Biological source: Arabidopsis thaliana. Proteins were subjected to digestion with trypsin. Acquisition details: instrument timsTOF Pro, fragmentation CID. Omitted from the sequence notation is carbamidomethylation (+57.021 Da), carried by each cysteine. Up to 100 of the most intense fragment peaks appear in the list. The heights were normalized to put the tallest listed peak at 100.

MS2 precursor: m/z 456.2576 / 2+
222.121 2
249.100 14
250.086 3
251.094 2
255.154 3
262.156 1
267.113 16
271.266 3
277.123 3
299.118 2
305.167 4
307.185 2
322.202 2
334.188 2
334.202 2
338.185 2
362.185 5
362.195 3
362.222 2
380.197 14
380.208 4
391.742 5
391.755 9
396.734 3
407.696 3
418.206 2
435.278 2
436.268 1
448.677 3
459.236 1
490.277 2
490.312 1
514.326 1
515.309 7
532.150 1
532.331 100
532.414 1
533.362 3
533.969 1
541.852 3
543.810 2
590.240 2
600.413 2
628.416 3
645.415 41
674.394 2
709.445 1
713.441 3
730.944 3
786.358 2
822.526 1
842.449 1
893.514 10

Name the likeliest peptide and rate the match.
EHIPLFR - 99%

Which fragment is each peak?
b2-H2O	249.10
b2	267.11
y2-NH3	305.17
b3-H2O	362.19
b3	380.20
y6++	391.74
y3	435.28
b4-H2O	459.24
y4-NH3	515.31
y4	532.33
y5	645.42

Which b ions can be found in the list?
b2 and b3.

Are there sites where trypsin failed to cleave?
Count: 0.